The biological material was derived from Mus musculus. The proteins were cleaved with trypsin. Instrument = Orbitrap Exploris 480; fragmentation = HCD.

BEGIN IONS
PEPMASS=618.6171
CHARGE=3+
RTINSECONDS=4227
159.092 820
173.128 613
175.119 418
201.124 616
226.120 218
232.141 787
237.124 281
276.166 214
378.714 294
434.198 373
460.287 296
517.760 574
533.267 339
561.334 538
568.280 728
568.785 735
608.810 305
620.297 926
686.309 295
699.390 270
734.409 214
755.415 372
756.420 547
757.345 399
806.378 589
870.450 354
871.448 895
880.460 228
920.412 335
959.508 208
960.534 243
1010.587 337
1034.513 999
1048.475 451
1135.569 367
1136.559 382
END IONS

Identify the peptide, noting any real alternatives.
DGERVEAYQWSVSDGR (very strong)

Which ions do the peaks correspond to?
175.12 → y1
232.14 → y2
434.20 → y4
533.27 → y5
620.30 → y6
806.38 → y7
686.31 → b6
757.35 → b7
920.41 → b8
1048.48 → b9
159.09 → immonium W

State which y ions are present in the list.
y1, y2, y4, y5, y6 and y7.

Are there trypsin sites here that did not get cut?
Yes; the enzyme missed 1, after R4.

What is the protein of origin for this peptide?
Phospholipase A-2-activating protein (Plaa, P27612), residues 358 to 373.

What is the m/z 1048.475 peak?
m/z: 1048.475 | Ion: b9 | Description: the first 9 residues (DGERVEAYQ), charge 1+